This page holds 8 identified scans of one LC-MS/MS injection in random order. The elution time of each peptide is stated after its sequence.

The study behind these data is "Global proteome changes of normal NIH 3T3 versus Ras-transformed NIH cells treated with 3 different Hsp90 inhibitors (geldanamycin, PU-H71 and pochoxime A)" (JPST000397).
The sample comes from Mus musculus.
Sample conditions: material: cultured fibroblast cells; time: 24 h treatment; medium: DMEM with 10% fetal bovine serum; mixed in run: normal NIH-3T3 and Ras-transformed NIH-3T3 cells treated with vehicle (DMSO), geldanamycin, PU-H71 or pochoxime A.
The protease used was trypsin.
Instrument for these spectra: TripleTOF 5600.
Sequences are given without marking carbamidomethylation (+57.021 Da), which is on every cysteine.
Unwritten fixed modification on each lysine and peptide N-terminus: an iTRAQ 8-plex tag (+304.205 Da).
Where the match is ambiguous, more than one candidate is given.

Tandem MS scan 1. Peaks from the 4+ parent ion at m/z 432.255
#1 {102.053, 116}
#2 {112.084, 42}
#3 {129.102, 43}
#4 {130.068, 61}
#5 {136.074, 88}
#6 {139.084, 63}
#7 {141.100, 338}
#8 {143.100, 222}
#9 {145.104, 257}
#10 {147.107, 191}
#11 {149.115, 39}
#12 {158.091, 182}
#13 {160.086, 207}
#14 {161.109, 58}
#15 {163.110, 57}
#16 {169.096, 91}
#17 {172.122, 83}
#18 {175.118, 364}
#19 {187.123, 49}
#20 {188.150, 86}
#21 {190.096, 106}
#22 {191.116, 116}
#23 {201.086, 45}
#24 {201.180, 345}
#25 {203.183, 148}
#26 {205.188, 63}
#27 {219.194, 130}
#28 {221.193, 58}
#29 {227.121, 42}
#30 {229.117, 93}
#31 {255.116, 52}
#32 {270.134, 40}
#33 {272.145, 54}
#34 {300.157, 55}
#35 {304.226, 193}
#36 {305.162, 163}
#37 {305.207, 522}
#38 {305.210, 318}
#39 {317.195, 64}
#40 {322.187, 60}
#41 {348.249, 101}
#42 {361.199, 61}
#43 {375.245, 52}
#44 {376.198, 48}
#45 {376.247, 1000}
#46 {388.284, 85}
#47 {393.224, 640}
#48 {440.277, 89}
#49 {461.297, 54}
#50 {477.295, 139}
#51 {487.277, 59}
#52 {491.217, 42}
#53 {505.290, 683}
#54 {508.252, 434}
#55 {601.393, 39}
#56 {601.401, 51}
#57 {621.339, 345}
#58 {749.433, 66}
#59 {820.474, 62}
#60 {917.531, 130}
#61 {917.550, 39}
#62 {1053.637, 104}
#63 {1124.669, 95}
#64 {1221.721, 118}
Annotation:
102.053 → imm. E
158.091 → y1-17
169.096 → PA internal
175.118 → y1
229.117 → ID internal
300.157 → IDA internal
305.162 → y2-17
305.210 → cleaved tag
322.187 → y2
348.249 → a1
376.198 → y3-17
376.247 → b1
393.224 → y3
477.295 → a2
487.277 → b2-18
491.217 → y4-17
505.290 → b2
508.252 → y4
601.393 → PAK internal
621.339 → y5
1053.637 → y6
1124.669 → y7
1221.721 → y8
Best candidate: AEPAKIDAFR (confidence 99%)
Eluted at 24.1 min

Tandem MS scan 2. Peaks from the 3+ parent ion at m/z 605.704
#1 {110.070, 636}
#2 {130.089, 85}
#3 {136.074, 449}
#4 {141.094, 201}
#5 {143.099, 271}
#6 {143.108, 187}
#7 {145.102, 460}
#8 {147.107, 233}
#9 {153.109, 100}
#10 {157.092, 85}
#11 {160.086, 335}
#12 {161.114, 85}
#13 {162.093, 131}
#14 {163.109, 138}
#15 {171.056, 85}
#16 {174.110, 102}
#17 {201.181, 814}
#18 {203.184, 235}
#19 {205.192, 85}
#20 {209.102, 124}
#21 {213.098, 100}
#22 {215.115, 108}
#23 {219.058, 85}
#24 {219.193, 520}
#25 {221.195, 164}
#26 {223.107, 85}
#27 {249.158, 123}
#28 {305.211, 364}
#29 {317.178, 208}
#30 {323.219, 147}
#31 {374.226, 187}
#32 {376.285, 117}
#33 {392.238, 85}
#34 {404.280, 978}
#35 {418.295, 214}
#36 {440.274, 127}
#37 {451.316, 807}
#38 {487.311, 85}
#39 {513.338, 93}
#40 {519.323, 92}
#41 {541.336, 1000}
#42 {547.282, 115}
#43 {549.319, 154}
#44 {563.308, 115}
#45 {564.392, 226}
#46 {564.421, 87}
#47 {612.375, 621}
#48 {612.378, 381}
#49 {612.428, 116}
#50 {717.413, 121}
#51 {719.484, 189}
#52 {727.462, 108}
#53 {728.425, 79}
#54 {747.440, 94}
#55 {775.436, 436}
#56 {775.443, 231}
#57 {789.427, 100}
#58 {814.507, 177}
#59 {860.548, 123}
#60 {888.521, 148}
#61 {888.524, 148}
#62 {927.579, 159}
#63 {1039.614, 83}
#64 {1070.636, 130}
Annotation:
110.070 → imm. H
136.074 → imm. Y
305.211 → cleaved tag
376.285 → a1
404.280 → b1
451.316 → y1
513.338 → a2
541.336 → b2
564.392 → y2
612.378 → b3
727.462 → y3
747.440 → a4
775.443 → b4
814.507 → y4
888.524 → b5
927.579 → y5
1070.636 → b7-18
Best candidate: VHAYIISYLK (confidence 99%)
Eluted at 37.9 min

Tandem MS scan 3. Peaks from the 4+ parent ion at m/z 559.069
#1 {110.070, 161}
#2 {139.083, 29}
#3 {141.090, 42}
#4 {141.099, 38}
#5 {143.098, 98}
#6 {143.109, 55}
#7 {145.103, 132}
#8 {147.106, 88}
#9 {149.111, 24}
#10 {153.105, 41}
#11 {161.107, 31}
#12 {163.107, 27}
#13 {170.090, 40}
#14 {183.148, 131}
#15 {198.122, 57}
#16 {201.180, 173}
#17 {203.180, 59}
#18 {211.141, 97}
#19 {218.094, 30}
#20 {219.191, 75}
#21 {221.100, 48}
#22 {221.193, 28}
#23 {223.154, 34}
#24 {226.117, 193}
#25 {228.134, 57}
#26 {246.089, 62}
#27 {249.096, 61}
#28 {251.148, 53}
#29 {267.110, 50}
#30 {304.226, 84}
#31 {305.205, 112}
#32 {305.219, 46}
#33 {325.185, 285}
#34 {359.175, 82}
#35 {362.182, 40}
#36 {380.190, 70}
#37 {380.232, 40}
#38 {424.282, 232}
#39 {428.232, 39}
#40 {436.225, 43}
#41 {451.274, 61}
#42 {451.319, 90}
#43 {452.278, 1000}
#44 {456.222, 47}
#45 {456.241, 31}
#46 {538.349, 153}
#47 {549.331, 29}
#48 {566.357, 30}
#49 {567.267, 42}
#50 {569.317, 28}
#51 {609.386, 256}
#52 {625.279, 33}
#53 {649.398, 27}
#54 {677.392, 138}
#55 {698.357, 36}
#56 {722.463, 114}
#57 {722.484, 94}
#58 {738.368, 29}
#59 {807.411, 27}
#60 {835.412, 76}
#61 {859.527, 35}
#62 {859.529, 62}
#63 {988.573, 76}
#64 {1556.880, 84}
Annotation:
110.070 → imm. H
198.122 → PQ-28 internal
218.094 → NM-28 internal
223.154 → HL-28 internal
226.117 → PQ internal
228.134 → LN internal
246.089 → NM internal
249.096 → EH-18 internal
251.148 → HL internal
267.110 → EH internal
325.185 → PLN internal
359.175 → LNM internal
362.182 → LEH-18 internal
380.190 → LEH internal
424.282 → a1
451.319 → y1
452.278 → b1
538.349 → y2
549.331 → b2
609.386 → y3
649.398 → a3
677.392 → b3
698.357 → PLNMLE internal
722.463 → y4
859.529 → y5
988.573 → y6
1556.880 → y11
Best candidate: FPQPLNMLEHLASK (confidence 99%)
Eluted at 48.5 min

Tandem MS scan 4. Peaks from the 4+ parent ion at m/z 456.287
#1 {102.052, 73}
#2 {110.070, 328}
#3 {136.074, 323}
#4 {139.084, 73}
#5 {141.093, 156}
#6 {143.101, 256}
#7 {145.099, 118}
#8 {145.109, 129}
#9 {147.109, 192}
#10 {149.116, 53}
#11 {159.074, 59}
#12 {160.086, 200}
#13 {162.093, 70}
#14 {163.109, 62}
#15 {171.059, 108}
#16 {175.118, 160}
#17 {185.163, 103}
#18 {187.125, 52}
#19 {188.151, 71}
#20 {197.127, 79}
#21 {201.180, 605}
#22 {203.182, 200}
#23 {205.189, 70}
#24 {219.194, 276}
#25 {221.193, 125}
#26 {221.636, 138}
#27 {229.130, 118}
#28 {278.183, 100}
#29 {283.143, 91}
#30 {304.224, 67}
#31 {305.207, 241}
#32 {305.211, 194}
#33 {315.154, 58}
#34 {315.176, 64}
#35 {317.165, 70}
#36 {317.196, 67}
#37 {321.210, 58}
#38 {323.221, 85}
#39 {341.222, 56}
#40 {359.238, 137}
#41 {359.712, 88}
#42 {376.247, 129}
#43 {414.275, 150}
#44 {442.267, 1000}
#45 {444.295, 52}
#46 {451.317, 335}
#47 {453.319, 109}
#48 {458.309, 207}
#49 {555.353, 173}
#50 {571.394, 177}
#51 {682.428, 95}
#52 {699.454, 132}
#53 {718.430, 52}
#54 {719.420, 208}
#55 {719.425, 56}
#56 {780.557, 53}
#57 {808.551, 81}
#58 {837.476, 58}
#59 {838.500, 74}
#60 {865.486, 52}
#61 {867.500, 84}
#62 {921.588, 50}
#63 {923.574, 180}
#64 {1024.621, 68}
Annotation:
175.118 → y1
229.130 → y2-17
305.211 → cleaved tag
359.238 → y3
376.247 → b1
458.309 → y4
571.394 → y5
682.428 → y6-17
699.454 → y6
780.557 → a2
808.551 → b2
923.574 → b3
1024.621 → b4
Best candidate: AKDTVQLVIAR (confidence 99%)
Eluted at 28.9 min

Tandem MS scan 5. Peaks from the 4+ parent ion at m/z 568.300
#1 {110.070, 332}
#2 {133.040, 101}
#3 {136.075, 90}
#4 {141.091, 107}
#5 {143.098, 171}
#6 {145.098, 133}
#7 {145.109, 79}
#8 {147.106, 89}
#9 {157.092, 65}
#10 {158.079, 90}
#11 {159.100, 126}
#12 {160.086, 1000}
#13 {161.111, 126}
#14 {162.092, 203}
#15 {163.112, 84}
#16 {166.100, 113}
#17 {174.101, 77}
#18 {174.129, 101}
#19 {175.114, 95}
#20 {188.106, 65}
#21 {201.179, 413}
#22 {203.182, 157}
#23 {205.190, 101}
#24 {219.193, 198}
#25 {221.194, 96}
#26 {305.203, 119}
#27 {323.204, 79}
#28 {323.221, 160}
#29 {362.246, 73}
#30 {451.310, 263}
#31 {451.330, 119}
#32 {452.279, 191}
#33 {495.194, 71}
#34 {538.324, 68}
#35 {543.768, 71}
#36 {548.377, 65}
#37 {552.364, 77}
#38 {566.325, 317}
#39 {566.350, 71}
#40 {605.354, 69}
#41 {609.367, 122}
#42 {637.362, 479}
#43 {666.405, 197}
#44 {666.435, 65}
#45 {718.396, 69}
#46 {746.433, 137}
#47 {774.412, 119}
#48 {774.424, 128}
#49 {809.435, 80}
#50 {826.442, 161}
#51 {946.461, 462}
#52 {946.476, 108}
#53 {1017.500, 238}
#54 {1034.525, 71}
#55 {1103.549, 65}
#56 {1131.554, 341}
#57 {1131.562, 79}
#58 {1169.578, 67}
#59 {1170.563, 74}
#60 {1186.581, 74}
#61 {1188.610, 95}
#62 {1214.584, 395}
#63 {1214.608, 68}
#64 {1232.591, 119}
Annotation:
110.070 → imm. H
451.310 → y1
452.279 → b1
538.324 → a2
552.364 → y2
566.325 → b2
609.367 → a3
637.362 → b3
666.405 → y3
774.424 → b4
826.442 → y4
946.476 → b6
1017.500 → b7
1103.549 → a8
1131.554 → b8
1214.584 → b9-18
1232.591 → b9
Best candidate: FNAHGDANTIVCNTK (confidence 99%)
Eluted at 24.4 min

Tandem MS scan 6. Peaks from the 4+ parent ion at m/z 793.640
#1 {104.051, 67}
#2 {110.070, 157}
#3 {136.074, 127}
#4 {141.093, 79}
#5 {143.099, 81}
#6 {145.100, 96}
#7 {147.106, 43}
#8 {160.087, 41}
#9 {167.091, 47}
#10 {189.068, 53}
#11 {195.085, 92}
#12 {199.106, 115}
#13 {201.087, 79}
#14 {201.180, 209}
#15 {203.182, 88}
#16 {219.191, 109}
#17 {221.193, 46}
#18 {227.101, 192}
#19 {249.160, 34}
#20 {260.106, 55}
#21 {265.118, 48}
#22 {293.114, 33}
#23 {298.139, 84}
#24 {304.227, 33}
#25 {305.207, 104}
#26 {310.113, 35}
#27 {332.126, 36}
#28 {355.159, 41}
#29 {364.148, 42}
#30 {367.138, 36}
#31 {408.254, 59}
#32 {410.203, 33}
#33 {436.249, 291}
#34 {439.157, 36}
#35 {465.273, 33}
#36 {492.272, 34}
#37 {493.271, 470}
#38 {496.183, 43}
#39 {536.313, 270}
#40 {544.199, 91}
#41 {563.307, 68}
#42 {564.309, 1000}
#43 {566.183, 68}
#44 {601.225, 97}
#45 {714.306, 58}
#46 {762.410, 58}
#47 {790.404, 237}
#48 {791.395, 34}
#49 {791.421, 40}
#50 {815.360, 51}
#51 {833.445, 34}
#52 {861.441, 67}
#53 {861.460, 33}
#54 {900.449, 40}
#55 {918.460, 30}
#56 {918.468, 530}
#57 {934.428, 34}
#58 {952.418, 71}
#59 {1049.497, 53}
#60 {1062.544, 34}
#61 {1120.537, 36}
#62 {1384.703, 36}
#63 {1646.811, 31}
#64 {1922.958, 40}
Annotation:
104.051 → imm. M
110.070 → imm. H
136.074 → imm. Y
167.091 → GH-28 internal
189.068 → GM internal
195.085 → GH internal
199.106 → PE-28 internal
201.087 → EA internal
227.101 → PE internal
260.106 → AGM internal
265.118 → EY-28 internal
293.114 → EY internal
298.139 → APE internal
310.113 → HGD internal
332.126 → MAE internal
355.159 → GAPE internal
364.148 → AEY internal
367.138 → GHGD internal
408.254 → a1
436.249 → b1
439.157 → HGDE internal
465.273 → a2
493.271 → b2
536.313 → a3
544.199 → y5
564.309 → b3
601.225 → y6
714.306 → y7
762.410 → a5
790.404 → b5
815.360 → y8
833.445 → a6
861.441 → b6
900.449 → b7-18
918.468 → b7
952.418 → y9
1049.497 → b8
1120.537 → b9
1384.703 → y10
1646.811 → y12
1922.958 → y14
Best candidate: MGAPEAGMAEYLFDKHTLGHGDES (confidence 99%)
Eluted at 40.8 min

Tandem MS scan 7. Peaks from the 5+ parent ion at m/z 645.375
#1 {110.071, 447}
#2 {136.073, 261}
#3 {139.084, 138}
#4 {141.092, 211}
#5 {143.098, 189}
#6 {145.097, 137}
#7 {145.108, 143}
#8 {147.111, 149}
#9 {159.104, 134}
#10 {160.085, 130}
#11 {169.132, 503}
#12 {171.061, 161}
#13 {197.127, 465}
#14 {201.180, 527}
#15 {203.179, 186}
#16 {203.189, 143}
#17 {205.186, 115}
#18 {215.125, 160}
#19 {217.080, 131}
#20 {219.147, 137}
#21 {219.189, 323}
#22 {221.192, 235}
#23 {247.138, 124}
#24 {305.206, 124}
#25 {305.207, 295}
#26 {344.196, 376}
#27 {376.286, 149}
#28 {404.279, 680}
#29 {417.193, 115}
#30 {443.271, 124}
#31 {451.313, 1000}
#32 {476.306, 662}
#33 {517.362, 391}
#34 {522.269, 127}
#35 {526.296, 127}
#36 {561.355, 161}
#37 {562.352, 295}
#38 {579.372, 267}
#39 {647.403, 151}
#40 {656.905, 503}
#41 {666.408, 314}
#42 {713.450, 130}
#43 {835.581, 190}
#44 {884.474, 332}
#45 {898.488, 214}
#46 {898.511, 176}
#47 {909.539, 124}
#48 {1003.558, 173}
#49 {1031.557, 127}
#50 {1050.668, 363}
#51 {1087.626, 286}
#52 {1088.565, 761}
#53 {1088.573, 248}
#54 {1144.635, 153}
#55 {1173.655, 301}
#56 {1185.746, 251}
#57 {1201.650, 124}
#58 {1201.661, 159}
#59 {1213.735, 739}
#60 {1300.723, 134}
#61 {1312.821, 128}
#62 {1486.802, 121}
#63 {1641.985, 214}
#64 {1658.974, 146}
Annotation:
136.073 → imm. Y
344.196 → PVF internal
376.286 → a1
404.279 → b1
451.313 → y1
476.306 → b3^2
562.352 → y2-17
579.372 → y2
647.403 → KDV internal
656.905 → b6^2
666.408 → y3
713.450 → b7^2
898.488 → y5
1050.668 → b4
1144.635 → y7
1185.746 → a5
1213.735 → b5
1312.821 → b6
1641.985 → b9
Best candidate: VKDVYVITDQIPVFVTMSQK (confidence 99%)
Eluted at 50.3 min

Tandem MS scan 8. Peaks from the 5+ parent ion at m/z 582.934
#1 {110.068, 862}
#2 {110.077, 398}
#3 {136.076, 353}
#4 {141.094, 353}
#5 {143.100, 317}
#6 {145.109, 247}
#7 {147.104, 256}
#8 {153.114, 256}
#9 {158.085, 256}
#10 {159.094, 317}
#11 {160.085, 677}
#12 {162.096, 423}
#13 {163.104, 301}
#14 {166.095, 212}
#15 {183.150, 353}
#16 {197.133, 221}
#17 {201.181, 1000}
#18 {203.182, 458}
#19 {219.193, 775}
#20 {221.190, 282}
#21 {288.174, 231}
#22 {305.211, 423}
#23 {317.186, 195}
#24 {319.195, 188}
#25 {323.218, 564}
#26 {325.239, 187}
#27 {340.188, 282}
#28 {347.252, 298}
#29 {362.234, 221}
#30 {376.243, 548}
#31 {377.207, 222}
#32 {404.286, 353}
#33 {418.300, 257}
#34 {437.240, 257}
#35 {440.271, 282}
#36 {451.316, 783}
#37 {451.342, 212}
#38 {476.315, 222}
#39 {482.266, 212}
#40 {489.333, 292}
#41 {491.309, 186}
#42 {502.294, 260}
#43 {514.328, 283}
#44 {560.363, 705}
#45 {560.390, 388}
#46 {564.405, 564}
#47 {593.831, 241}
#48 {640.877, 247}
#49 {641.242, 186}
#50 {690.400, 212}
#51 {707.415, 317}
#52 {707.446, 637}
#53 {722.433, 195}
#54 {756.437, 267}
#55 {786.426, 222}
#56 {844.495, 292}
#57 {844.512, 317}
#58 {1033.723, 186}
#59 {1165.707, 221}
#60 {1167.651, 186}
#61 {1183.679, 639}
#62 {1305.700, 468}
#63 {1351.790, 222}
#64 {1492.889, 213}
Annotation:
305.211 → cleaved tag
340.188 → PIE internal
376.243 → b1
437.240 → PIEP internal
451.316 → y1
489.333 → b2
560.363 → b3
564.405 → y2
593.831 → y8-18^2
640.877 → b9^2
690.400 → b10^2
707.446 → b4
844.495 → b5
1167.651 → y18-17^2
1183.679 → b8
1305.700 → y9
1492.889 → b11
Best candidate: ALAFHPIEPVLITASEDHTLK (confidence 99%)
Eluted at 41.6 min